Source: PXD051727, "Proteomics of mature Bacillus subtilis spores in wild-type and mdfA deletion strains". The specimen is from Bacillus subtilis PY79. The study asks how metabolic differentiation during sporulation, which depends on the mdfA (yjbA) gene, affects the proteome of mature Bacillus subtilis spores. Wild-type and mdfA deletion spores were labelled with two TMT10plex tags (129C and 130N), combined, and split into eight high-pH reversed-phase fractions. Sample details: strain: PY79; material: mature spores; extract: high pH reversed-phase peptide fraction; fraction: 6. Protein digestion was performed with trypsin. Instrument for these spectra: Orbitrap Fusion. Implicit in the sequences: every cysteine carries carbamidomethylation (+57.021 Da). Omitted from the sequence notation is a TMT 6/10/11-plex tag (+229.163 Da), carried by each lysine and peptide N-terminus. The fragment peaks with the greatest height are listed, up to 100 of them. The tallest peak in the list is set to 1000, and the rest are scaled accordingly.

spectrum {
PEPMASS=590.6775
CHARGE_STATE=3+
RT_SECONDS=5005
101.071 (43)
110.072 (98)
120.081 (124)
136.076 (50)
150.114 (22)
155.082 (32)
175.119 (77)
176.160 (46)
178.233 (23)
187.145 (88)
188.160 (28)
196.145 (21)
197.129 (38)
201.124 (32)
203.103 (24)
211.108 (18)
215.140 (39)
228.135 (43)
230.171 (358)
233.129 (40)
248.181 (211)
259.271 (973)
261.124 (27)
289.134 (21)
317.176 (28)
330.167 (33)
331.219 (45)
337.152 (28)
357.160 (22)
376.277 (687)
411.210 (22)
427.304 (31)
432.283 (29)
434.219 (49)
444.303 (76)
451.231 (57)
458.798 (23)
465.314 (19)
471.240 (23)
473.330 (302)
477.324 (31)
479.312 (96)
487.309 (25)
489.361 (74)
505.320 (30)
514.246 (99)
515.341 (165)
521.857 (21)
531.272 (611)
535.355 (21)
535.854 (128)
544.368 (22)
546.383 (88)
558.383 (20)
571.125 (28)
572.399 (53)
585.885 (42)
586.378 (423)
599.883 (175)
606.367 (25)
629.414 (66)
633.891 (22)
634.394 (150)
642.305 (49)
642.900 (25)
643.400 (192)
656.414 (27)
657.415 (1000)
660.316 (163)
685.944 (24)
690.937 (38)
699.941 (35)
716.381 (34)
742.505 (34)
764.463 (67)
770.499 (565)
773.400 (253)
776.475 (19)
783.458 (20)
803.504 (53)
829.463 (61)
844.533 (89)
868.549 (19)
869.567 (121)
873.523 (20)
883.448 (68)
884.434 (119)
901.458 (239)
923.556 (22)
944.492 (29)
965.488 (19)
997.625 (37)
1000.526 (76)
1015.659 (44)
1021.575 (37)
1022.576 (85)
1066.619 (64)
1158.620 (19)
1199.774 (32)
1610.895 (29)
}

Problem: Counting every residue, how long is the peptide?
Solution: 15 residues.

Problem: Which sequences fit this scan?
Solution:
- TIAAALVQIEPGAMR (prob. 0.99)

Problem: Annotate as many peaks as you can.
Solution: 657.415 (b5) | 531.272 (y5) | 770.499 (b6) | 586.378 (b4) | 230.171 (intact tag) | 773.400 (y7) | 901.458 (y8) | 515.341 (b3) | 660.316 (y6) | 869.567 (b7) | 884.434 (y8-NH3) | 514.246 (y5-NH3) | 175.119 (y1) | 444.303 (b2) | 1000.526 (y9) | 883.448 (y8-H2O) | 451.231 (y8²⁺) | 642.305 (y6-H2O) | 434.219 (y4) | 331.219 (b1) | 228.135 (internal-VQ) | 101.071 (Q immonium) | 997.625 (b8) | 742.505 (a6) | 155.082 (internal-PG) | 357.160 (internal-PGAM) | 289.134 (y2-NH3) | 558.383 (a4)

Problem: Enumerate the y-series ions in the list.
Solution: y1, y4, y5, y6, y7, y8 and y9.

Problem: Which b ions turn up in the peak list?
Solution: b1, b2, b3, b4, b5, b6, b7 and b8.

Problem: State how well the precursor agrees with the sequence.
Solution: theoretical_mz=590.6764; error=+1.9 ppm.